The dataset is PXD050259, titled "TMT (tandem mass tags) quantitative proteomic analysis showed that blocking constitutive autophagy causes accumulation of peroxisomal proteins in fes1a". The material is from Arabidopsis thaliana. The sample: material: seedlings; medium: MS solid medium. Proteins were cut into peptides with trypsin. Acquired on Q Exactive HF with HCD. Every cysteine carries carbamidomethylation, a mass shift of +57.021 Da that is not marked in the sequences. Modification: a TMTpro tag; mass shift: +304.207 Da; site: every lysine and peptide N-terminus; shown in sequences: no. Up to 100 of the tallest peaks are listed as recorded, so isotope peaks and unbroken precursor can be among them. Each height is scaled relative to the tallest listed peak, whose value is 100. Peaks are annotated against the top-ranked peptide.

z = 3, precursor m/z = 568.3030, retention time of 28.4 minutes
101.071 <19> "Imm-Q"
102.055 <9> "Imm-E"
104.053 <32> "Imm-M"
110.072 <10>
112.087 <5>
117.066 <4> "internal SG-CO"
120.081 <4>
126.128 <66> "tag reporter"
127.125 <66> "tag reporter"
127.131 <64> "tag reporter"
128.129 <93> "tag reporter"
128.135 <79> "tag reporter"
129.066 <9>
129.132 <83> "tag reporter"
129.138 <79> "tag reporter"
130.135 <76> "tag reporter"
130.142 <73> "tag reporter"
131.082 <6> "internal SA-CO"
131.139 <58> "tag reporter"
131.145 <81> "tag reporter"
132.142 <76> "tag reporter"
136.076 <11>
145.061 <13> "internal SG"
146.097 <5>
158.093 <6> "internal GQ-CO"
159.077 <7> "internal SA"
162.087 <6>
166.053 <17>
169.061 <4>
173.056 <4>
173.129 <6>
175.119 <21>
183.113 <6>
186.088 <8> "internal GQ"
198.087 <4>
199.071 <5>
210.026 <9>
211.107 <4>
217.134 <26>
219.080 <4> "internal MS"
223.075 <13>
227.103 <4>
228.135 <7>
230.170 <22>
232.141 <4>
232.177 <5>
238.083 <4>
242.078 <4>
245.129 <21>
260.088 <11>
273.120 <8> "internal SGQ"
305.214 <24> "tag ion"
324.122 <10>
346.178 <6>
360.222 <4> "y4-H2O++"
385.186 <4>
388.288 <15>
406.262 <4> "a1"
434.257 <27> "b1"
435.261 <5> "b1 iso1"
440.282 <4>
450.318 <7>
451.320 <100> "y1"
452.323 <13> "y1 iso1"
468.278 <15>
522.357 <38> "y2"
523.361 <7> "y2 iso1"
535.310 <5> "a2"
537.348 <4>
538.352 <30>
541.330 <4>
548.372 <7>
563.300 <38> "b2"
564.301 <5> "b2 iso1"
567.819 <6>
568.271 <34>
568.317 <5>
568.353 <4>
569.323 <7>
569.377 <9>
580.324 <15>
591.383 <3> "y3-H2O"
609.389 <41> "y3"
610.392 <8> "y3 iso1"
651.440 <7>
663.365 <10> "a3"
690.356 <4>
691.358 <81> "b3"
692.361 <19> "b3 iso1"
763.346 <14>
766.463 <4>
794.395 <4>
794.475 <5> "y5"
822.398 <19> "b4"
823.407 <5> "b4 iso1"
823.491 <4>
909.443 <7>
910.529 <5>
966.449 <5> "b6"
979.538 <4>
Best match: EEQMSGQSAK
Posterior probability: 99%
Calculated monoisotopic mass: 1701.8853 Da | Precursor mass error: +1.1 ppm | Share of listed intensity explained: 75% | Cleavages seen: 9 of 9 | Neutral mass: 1701.887 Da